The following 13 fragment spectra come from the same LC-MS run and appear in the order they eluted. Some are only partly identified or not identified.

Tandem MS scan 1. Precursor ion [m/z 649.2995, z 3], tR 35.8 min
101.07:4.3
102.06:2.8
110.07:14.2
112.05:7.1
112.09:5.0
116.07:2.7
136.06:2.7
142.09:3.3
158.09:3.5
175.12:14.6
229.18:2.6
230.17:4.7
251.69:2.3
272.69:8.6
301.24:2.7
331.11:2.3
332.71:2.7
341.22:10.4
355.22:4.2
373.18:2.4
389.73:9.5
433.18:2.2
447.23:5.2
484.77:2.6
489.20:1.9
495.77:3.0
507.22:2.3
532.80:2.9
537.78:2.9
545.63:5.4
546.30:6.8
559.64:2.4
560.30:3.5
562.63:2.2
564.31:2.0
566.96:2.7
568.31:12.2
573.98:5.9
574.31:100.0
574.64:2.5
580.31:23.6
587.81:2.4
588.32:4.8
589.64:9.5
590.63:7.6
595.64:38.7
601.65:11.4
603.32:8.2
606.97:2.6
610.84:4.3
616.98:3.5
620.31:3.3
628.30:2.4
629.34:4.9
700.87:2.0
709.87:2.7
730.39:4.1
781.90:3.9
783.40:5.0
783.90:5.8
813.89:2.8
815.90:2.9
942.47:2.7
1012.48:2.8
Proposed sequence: [TMT6plex]-VRSHS[Phospho]M[Oxidation]ETM[Oxidation]VGSQR
Conf.: moderate
Lower-ranked matches: [TMT6plex]-VRSHSM[Oxidation]ET[Phospho]M[Oxidation]VGSQR [very weak]
These differ only in where the modification sits.
Protein match: Rap1 GTPase-activating protein 2 (Rap1gap2, Q5SVL6)
Explained peaks, assuming the first: 175.12: y1 | 447.23: y4 | 546.30: y5 | 355.22: b4^2 | 158.09: y1-17 | 373.18: y3-17 | 629.34: y6-64 | 730.39: y7-64 | 389.73: b5-98^2 | 301.24: a1 | 101.07: imm. Q | 102.06: imm. E | 110.07: imm. H | 112.09: imm. R-17 | 230.17: whole tag

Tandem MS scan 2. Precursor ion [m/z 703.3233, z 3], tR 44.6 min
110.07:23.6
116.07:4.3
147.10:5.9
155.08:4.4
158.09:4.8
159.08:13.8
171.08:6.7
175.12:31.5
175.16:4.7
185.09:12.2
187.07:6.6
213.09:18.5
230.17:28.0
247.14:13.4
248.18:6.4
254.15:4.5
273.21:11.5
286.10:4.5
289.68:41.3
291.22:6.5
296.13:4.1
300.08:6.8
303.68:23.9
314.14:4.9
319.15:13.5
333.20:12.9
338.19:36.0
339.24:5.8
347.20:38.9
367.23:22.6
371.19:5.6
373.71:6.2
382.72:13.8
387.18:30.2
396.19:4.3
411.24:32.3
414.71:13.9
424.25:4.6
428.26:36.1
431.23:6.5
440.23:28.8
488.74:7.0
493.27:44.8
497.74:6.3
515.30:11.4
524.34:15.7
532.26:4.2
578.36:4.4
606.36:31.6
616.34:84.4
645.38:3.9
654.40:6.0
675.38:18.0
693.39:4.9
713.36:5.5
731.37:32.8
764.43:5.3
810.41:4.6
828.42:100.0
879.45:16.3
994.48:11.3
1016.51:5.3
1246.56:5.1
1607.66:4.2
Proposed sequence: [TMT6plex]-HGS[Phospho]LSADDSTPDTSPGVR
Conf.: very strong
Lower-ranked matches: none close
Bond coverage: 12 of 17
Protein match: C2 calcium-dependent domain-containing protein 4C (C2cd4c, Q5HZI2)
Residues whose order the peaks leave open: L4-S5, S9-T10, P15-V17
Explained peaks: 175.12: y1 | 428.26: y4 | 515.30: y5 | 616.34: y6 | 731.37: y7 | 828.42: y8 | 414.71: y8^2 | 1016.51: y10 | 1246.56: y12 | 367.23: b1 | 424.25: b2 | 296.13: b3^2 | 396.19: b5^2 | 158.09: y1-17 | 411.24: y4-17 | 713.36: y7-18 | 810.41: y8-18 | 493.27: b3-98 | 247.14: b3-98^2 | 606.36: b4-98 | 303.68: b4-98^2 | 693.39: b5-98 | 347.20: b5-98^2 | 387.18: b5-18^2 | 764.43: b6-98 | 382.72: b6-98^2 | 879.45: b7-98 | 440.23: b7-98^2 | 994.48: b8-98 | 497.74: b8-98^2 | 339.24: a1 | 155.08: internal-PG | 159.08: internal-SA | 185.09: internal-SP | 187.07: internal-AD | 213.09: internal-PD | 254.15: internal-PGV | 314.14: internal-TPD | 110.07: imm. H | 230.17: whole tag

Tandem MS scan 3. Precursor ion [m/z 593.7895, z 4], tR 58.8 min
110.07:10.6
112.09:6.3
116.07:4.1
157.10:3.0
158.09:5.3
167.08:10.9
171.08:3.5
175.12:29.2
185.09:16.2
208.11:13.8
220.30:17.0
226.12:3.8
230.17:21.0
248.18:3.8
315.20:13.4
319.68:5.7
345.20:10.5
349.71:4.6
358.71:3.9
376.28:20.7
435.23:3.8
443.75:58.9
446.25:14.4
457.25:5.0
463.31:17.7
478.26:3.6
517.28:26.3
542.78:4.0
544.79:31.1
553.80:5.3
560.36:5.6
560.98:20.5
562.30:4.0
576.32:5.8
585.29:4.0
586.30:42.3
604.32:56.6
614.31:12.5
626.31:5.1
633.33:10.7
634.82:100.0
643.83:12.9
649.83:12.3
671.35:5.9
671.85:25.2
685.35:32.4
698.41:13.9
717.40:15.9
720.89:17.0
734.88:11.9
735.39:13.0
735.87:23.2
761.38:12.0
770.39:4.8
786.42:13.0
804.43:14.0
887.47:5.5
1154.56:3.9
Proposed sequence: [TMT6plex]-DTASLSTTPSES[Phospho]PRAQATSR
Conf.: strong
Lower-ranked matches: none close
Bond coverage: 10 of 19
Protein match: Gephyrin (Gphn, Q8BUV3)
Residues whose order the peaks leave open: T7-S12, P13-R14, Q16-S19
Explained peaks: 175.12: y1 | 562.30: y5 | 633.33: y6 | 443.75: y8^2 | 345.20: b1 | 446.25: b2 | 517.28: b3 | 604.32: b4 | 717.40: b5 | 804.43: b6 | 158.09: y1-17 | 435.23: y8-17^2 | 478.26: y9-98^2 | 542.78: y10-98^2 | 634.82: y12-98^2 | 685.35: y13-98^2 | 735.87: y14-98^2 | 586.30: b4-18 | 786.42: b6-18 | 887.47: b7-18 | 576.32: a4 | 157.10: internal-PS-28 | 167.08: internal-PS-18 | 185.09: internal-PS | 112.09: imm. R-17 | 230.17: whole tag

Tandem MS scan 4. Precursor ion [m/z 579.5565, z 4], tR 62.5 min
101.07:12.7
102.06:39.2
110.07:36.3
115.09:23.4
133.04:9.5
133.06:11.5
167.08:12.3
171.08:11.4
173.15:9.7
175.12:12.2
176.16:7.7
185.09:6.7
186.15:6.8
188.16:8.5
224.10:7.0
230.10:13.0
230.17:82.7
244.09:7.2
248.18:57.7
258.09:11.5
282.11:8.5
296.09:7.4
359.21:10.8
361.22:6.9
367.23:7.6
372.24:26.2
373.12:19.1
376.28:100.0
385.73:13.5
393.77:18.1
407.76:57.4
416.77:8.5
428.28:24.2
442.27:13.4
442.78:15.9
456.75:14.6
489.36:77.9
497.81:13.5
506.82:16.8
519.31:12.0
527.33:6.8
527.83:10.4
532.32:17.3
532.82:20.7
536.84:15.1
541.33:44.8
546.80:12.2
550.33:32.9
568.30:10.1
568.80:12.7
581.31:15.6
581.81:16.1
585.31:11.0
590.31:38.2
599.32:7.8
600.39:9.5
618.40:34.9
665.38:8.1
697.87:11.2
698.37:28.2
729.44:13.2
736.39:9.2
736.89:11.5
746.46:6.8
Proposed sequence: [TMT6plex]-SK[TMT6plex]S[Phospho]APTSPC[Carbamidomethyl]DQELK[TMT6plex]
Conf.: weak
Lower-ranked matches: [TMT6plex]-S[Phospho]K[TMT6plex]SAPTSPC[Carbamidomethyl]DQELK[TMT6plex] [weak]
These differ only in where the modification sits.
Protein match: Protein kinase C epsilon type (Prkce, P16054)
Explained peaks, assuming the first: 376.28: y1 | 489.36: y2 | 618.40: y3 | 746.46: y4 | 456.75: b4^2 | 599.32: b7^2 | 600.39: y3-18 | 729.44: y4-17 | 372.24: b3-98^2 | 407.76: b4-98^2 | 506.82: b6-98^2 | 546.80: b6-18^2 | 550.33: b7-98^2 | 590.31: b7-18^2 | 736.39: b10-98^2 | 373.12: internal-PC[Carbamidomethyl]D | 101.07: imm. Q | 102.06: imm. E | 133.04: imm. C(cam) | 230.17: whole tag | 736.89: b10-98^2 iso1

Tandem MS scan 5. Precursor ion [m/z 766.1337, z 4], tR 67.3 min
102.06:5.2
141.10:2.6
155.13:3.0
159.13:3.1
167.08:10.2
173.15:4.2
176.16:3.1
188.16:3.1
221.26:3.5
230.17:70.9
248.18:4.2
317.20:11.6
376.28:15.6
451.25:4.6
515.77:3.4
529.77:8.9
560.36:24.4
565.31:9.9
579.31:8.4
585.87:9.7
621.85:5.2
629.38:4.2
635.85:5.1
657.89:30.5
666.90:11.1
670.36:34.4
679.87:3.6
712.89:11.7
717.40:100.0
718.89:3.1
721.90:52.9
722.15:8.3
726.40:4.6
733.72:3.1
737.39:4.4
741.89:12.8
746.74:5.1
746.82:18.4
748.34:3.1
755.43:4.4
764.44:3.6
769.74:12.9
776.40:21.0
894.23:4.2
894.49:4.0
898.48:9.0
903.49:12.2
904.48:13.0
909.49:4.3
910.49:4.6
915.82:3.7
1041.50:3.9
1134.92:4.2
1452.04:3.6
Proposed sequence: [TMT6plex]-SPERTEEVLS[Phospho]PDGSPSK[TMT6plex]S[Phospho]PSK[TMT6plex]
Conf.: strong
Lower-ranked matches: [TMT6plex]-SPERTEEVLS[Phospho]PDGSPS[Phospho]K[TMT6plex]SPSK[TMT6plex] [very weak]
These differ only in where the modification sits.
Bond coverage: 6 of 20
Protein match: Gamma-adducin (Add3, Q9QYB5)
Residues whose order the peaks leave open: P2-E7, S10-S18, P19-S20
Explained peaks, assuming the first: 376.28: y1 | 560.36: y3 | 317.20: b1 | 529.77: b7^2 | 579.31: b8^2 | 635.85: b9^2 | 629.38: y4-98 | 585.87: y7-98^2 | 657.89: y9-98^2 | 1041.50: b7-17 | 670.36: b10-98^2 | 718.89: b11-98^2 | 776.40: b12-98^2 | 102.06: imm. E | 230.17: whole tag

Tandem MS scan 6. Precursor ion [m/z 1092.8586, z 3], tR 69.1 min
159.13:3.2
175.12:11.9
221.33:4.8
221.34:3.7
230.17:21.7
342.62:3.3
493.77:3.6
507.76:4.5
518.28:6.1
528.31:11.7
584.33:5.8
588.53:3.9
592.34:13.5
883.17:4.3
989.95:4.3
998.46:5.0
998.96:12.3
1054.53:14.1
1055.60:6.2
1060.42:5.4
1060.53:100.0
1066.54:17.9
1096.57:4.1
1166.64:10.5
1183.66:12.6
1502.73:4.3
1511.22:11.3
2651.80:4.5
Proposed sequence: [TMT6plex]-SNSPENRVPTQQS[Phospho]EDDQPPEEAK[TMT6plex]R
Conf.: weak
Lower-ranked matches: [TMT6plex]-SNSPENRVPT[Phospho]QQSEDDQPPEEAK[TMT6plex]R [very weak]
These differ only in where the modification sits.
Protein match: 480-kDa ankyrinG (Ank3, W6PPR4)
Explained peaks, assuming the first: 175.12: y1 | 1055.60: y7 | 528.31: y7^2 | 1183.66: y8 | 592.34: y8^2 | 518.28: b3 | 507.76: b7^2 | 989.95: b15^2 | 1166.64: y8-17 | 1096.57: b8-17 | 998.46: b16-98^2 | 1502.73: b23-98^2 | 230.17: whole tag

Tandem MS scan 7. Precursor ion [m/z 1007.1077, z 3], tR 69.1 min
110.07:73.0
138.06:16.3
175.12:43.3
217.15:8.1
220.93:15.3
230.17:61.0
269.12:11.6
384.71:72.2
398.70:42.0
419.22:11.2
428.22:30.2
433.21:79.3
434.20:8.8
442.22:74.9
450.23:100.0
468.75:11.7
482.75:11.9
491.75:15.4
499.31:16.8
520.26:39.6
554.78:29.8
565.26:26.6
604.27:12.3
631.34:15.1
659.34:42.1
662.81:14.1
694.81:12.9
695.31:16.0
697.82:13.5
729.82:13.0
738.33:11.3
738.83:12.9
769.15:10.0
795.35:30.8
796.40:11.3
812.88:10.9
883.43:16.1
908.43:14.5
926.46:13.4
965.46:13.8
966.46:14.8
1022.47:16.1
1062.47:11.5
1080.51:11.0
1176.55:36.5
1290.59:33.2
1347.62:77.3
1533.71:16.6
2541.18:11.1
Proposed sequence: [TMT6plex]-S[Phospho]LSC[Carbamidomethyl]HSVGSM[Oxidation]DSVGGGPGGGLTEDSSTR
Conf.: moderate
Lower-ranked matches: [TMT6plex]-SLS[Phospho]C[Carbamidomethyl]HSVGSM[Oxidation]DSVGGGPGGGLTEDSSTR [very weak]
These differ only in where the modification sits.
Protein match: Neuronal tyrosine-phosphorylated phosphoinositide-3-kinase adapter 1 (Nyap1, Q6PFX7)
Explained peaks, assuming the first: 175.12: y1 | 450.23: y4 | 565.26: y5 | 795.35: y7 | 908.43: y8 | 965.46: y9 | 1022.47: y10 | 1176.55: y12 | 1290.59: y14 | 1347.62: y15 | 1533.71: y17 | 499.31: b3-98 | 659.34: b4-98 | 796.40: b5-98 | 398.70: b5-98^2 | 883.43: b6-98 | 442.22: b6-98^2 | 1062.47: b7-18 | 491.75: b7-98^2 | 520.26: b8-98^2 | 694.81: b11-98^2 | 738.33: b12-98^2 | 269.12: internal-GGGP | 110.07: imm. H | 230.17: whole tag | 695.31: b11-98^2 iso1 | 738.83: b12-98^2 iso1 | 966.46: y9 iso1

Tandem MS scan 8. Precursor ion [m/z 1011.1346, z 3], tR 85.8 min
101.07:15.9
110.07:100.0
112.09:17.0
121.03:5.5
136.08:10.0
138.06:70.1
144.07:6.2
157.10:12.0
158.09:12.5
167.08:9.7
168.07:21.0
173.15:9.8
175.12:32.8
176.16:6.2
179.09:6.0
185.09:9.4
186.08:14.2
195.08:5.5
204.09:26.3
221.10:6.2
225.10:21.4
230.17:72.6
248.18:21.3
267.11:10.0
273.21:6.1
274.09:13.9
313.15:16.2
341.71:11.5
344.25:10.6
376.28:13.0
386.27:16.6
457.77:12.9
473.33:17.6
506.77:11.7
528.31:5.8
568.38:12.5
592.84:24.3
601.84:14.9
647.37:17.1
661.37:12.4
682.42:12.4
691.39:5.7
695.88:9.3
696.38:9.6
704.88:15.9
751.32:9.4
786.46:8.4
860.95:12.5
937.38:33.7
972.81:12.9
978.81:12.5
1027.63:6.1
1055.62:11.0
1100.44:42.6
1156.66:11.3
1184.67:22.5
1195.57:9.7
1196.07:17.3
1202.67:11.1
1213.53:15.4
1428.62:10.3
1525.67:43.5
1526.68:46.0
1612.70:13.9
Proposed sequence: [TMT6plex]-RIS[Phospho]NPYLEHSPSQIYGENSSC[Carbamidomethyl]AGR
Conf.: very strong
Lower-ranked matches: none close
Bond coverage: 9 of 23
Protein match: Rap guanine nucleotide exchange factor 5 (Rapgef5, Q8C0Q9)
Residues whose order the peaks leave open: I2-H9, S12-Q13, G16-E17, N18-G23
Explained peaks: 175.12: y1 | 751.32: y7 | 937.38: y9 | 1100.44: y10 | 1213.53: y11 | 1428.62: y13 | 1525.67: y14 | 1612.70: y15 | 386.27: b1 | 158.09: y1-17 | 267.11: y5-17^2 | 568.38: b3-98 | 682.42: b4-98 | 341.71: b4-98^2 | 1055.62: b7-98 | 528.31: b7-98^2 | 1184.67: b8-98 | 592.84: b8-98^2 | 661.37: b9-98^2 | 704.88: b10-98^2 | 860.95: b13-98^2 | 157.10: internal-SP-28 | 167.08: internal-SP-18 | 185.09: internal-SP | 225.10: internal-HS | 313.15: internal-PSQ | 101.07: imm. Q | 110.07: imm. H | 112.09: imm. R-17 | 136.08: imm. Y | 230.17: whole tag | 1526.68: y14 iso1

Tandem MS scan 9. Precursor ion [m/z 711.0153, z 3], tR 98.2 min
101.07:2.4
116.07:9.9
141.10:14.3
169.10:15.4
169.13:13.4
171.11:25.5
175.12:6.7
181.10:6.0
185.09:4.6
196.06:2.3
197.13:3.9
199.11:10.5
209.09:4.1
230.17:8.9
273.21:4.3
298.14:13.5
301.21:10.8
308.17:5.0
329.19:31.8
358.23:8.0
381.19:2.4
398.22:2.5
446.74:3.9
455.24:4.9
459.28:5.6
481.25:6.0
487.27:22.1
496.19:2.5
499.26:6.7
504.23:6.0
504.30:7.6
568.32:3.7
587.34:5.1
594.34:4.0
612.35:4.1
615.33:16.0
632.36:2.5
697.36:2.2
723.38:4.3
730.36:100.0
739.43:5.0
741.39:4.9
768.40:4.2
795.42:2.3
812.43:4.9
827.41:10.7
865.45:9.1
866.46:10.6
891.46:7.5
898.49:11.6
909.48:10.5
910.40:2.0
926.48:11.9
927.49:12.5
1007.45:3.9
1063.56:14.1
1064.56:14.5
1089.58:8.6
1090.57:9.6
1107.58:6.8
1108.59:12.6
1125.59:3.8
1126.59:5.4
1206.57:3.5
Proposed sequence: [TMT6plex]-AGEQDPVPTPAELTS[Phospho]PGR
Conf.: very strong
Lower-ranked matches: none close
Bond coverage: 12 of 17
Protein match: Sorbin and SH3 domain-containing protein 1 (Sorbs1, Q62417)
Residues whose order the peaks leave open: P8-T9, A11-T14, P16-G17
Explained peaks: 175.12: y1 | 329.19: y3 | 496.19: y4 | 910.40: y8 | 1007.45: y9 | 504.23: y9^2 | 301.21: b1 | 358.23: b2 | 487.27: b3 | 615.33: b4 | 730.36: b5 | 827.41: b6 | 926.48: b7 | 398.22: y4-98 | 499.26: y5-98 | 612.35: y6-98 | 741.39: y7-98 | 812.43: y8-98 | 909.48: y9-98 | 1107.58: y11-98 | 273.21: a1 | 459.28: a3 | 587.34: a4 | 898.49: a7 | 141.10: internal-PA-28 | 169.10: internal-PA | 169.13: internal-PV-28 | 171.11: internal-PT-28 | 181.10: internal-PT-18 | 197.13: internal-PV | 199.11: internal-PT | 298.14: internal-PAE | 101.07: imm. Q | 230.17: whole tag | 927.49: b7 iso1

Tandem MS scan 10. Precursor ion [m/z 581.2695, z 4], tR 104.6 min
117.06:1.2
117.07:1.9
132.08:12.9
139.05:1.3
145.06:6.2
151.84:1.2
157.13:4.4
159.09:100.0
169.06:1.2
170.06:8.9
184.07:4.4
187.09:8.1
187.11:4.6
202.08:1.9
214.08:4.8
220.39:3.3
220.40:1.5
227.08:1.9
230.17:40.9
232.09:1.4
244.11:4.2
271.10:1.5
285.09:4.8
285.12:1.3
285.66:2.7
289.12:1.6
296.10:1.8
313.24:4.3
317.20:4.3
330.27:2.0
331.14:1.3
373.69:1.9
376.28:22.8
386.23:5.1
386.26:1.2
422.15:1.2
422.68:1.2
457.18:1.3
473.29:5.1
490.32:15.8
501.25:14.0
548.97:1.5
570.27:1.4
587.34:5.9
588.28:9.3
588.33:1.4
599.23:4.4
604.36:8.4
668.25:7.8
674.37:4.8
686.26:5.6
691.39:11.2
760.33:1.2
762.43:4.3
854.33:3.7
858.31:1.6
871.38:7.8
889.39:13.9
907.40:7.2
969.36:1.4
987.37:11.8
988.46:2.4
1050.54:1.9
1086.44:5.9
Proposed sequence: [TMT6plex]-SS[Phospho]DSWDVWGSGSASNNK[TMT6plex]
Conf.: strong
Lower-ranked matches: none close
Bond coverage: 11 of 16
Protein match: ADP-ribosylation factor GTPase-activating protein 1 (Arfgap1, Q9EPJ9)
Residues whose order the peaks leave open: S2-D3, W5-D6, G9-S12
Explained peaks: 376.28: y1 | 490.32: y2 | 604.36: y3 | 691.39: y4 | 762.43: y5 | 1050.54: y9 | 317.20: b1 | 599.23: b3 | 686.26: b4 | 987.37: b6 | 1086.44: b7 | 473.29: y2-17 | 587.34: y3-17 | 674.37: y4-17 | 386.23: b2-98 | 501.25: b3-98 | 588.28: b4-98 | 668.25: b4-18 | 854.33: b5-18 | 889.39: b6-98 | 969.36: b6-18 | 988.46: b7-98 | 117.07: internal-GS-28 | 145.06: internal-GS | 184.07: internal-SN-18 | 202.08: internal-SN | 214.08: internal-SGS-18 | 232.09: internal-SGS | 244.11: internal-WG | 289.12: internal-GSGS | 331.14: internal-WGS | 159.09: imm. W | 230.17: whole tag

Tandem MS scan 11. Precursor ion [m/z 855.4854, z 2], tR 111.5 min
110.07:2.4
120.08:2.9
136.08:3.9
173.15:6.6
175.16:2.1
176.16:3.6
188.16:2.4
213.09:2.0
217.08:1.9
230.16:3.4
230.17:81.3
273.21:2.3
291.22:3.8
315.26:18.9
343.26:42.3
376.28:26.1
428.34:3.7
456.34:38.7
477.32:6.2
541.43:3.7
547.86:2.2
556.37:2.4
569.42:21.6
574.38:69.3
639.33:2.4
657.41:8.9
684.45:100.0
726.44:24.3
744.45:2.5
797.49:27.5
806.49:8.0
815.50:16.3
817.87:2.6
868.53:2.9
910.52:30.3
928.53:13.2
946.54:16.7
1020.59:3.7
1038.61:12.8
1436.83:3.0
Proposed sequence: [TMT6plex]-LLLDPSST[Phospho]PTK[TMT6plex]
Conf.: strong
Lower-ranked matches: [TMT6plex]-LLLDPSS[Phospho]TPTK[TMT6plex] [very weak]
These differ only in where the modification sits.
Bond coverage: 8 of 10
Protein match: Ragulator complex protein LAMTOR1 (Lamtor1, Q9CQ22)
Residues whose order the peaks leave open: P5-S6, S7-T8
Explained peaks, assuming the first: 376.28: y1 | 477.32: y2 | 574.38: y3 | 343.26: b1 | 456.34: b2 | 569.42: b3 | 684.45: b4 | 868.53: b6 | 556.37: y3-18 | 657.41: y4-98 | 744.45: y5-98 | 928.53: y7-98 | 1038.61: b8-98 | 315.26: a1 | 428.34: a2 | 541.43: a3 | 806.49: p-98^2 | 213.09: internal-DP | 230.17: whole tag

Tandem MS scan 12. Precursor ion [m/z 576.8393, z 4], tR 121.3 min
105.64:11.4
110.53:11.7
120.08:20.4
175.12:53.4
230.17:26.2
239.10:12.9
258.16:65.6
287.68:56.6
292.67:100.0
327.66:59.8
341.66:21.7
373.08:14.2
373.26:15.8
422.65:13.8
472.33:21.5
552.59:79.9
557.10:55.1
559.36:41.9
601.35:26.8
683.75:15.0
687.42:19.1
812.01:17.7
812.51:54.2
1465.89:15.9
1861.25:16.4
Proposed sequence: [TMT6plex]-ERS[Phospho]PALK[TMT6plex]SPLQSVVVR
Conf.: strong
Lower-ranked matches: none close
Bond coverage: 7 of 15
Protein match: Thyroid hormone receptor-associated protein 3 (Thrap3, Q569Z6)
Residues whose order the peaks leave open: E1-R2, P4-L10
Explained peaks: 175.12: y1 | 373.26: y3 | 472.33: y4 | 559.36: y5 | 687.42: y6 | 812.01: y13^2 | 258.16: b2^2 | 341.66: b3^2 | 292.67: b3-98^2 | 230.17: whole tag

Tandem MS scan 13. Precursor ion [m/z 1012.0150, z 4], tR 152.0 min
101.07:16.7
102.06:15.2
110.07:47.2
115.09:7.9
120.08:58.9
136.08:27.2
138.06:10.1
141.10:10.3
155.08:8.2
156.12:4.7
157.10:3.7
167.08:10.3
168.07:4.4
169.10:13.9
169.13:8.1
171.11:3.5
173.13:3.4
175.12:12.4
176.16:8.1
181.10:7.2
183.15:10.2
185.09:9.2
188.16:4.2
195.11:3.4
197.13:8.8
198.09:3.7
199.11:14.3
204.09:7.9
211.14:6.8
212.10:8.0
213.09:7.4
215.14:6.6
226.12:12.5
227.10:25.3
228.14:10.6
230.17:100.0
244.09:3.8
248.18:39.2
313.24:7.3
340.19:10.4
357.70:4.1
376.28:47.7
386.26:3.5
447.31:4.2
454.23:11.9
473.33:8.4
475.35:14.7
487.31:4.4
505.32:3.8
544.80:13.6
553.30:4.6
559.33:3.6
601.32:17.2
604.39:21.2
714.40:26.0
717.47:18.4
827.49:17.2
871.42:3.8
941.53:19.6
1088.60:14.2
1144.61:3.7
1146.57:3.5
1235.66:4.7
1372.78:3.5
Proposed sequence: [TMT6plex]-QENIINFFEDNFVPEINVTT[Phospho]PSQNEVLEVK[TMT6plex]
Conf.: moderate
Lower-ranked matches: [TMT6plex]-QENIINFFEDNFVPEINVT[Phospho]TPSQNEVLEVK[TMT6plex] [very weak]; [TMT6plex]-QENIINFFEDNFVPEINVTTPS[Phospho]QNEVLEVK[TMT6plex] [very weak]
These differ only in where the modification sits.
Explained peaks, assuming the first: 376.28: y1 | 475.35: y2 | 604.39: y3 | 717.47: y4 | 601.32: b3 | 714.40: b4 | 827.49: b5 | 941.53: b6 | 1088.60: b7 | 1235.66: b8 | 340.19: internal-PEI | 454.23: internal-PEIN | 553.30: internal-PEINV | 101.07: imm. Q | 102.06: imm. E | 120.08: imm. F | 230.17: whole tag

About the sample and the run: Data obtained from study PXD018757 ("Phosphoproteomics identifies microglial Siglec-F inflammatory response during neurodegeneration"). This sample is of Mus musculus origin. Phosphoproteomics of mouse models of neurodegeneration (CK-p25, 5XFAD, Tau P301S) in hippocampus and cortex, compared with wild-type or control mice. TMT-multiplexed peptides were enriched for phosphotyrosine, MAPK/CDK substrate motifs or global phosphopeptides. The sample: method: TMT labelled, phosphopeptide enrichment, LC-MS/MS. Digestion enzyme: trypsin. Fragmentation = HCD.